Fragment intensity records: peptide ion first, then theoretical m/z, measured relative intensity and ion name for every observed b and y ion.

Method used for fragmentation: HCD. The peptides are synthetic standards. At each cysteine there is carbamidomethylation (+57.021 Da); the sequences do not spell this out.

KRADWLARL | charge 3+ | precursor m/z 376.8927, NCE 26
<peaks>
236.137;0.09 b4^2+
236.666;0.04 y4^2+
288.203;0.03 y2
329.177;0.05 b5^2+
356.240;0.01 b3
359.240;1.00 y3
385.719;0.02 b6^2+
471.267;0.16 b4
472.324;0.45 y4
500.788;0.08 y8^2+
657.347;0.08 b5
658.404;0.14 y5
</peaks>

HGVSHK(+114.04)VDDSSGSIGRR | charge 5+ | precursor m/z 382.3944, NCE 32
<peaks>
175.119;0.23 y1
194.624;0.04 y3^2+
195.088;0.16 b2
251.166;0.11 y4^2+
259.627;0.09 b5^2+
294.156;0.11 b3
294.682;0.22 y5^2+
323.193;0.90 y6^2+
366.709;1.00 y7^2+
380.696;0.05 b6^2+
381.188;0.16 b4
388.242;0.10 y3
410.225;0.44 y8^2+
430.230;0.03 b7^2+
467.739;0.17 y9^2+
487.744;0.06 b8^2+
501.326;0.03 y4
518.247;0.16 b5
525.252;0.14 y10^2+
574.786;0.15 y11^2+
</peaks>

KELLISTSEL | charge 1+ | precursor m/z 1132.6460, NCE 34
<peaks>
258.145;0.44 b2
348.177;0.06 y3
371.229;0.71 b3
484.313;0.98 b4
597.397;1.00 b5
649.340;0.08 y6
684.429;0.30 b6
762.424;0.05 y7
785.477;0.25 b7
872.509;0.16 b8
1001.551;0.18 b9
</peaks>

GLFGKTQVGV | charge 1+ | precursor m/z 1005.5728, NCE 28
<peaks>
318.181;0.12 b3
375.203;0.12 b4
503.298;0.25 b5
604.345;0.39 b6
631.377;0.06 y6
688.399;0.20 y7
732.404;0.42 b7
831.472;1.00 b8
835.467;0.22 y8
888.494;0.18 b9
</peaks>

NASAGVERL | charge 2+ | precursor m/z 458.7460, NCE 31
<peaks>
132.102;0.01 y1
186.087;0.32 b2
258.661;0.01 y4^2+
273.119;0.04 b3
287.171;0.02 y5^2+
288.203;0.07 y2
322.690;0.02 y6^2+
393.199;0.01 b8^2+
417.246;0.12 y3
516.314;0.07 y4
573.336;0.53 y5
644.373;0.48 y6
731.405;1.00 y7
802.442;0.09 y8
</peaks>

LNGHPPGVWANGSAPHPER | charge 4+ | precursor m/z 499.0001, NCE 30
<peaks>
175.119;0.13 y1
228.134;0.05 b2
269.640;0.09 y4^2+
318.167;0.43 y5^2+
353.685;0.10 y6^2+
397.201;0.12 y7^2+
401.214;0.75 y3
407.863;0.03 y11^3+
422.215;0.25 b4
425.712;0.44 y8^2+
479.748;0.05 b9^2+
482.733;0.65 y9^2+
492.244;0.04 y14^3+
518.252;0.43 y10^2+
519.267;0.17 b5
524.595;0.23 y15^3+
538.273;0.12 y4
572.288;0.04 b11^2+
589.289;0.05 y17^3+
611.292;0.17 y11^2+
635.326;1.00 y5
673.342;0.19 b7
706.363;0.20 y6
737.863;0.04 y14^2+
772.410;0.75 b8
786.389;0.31 y15^2+
793.395;0.13 y7
845.416;0.09 b17^2+
850.417;0.21 y8
958.489;0.13 b9
964.460;0.11 y9
1035.497;0.04 y10
</peaks>

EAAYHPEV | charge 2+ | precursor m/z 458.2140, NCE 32
<peaks>
118.086;0.31 y1
201.087;0.10 b2
247.129;0.03 y2
272.124;0.02 b3
344.182;1.00 y3
358.174;0.04 y6^2+
481.241;0.26 y4
644.304;0.30 y5
715.341;0.43 y6
786.378;0.07 y7
</peaks>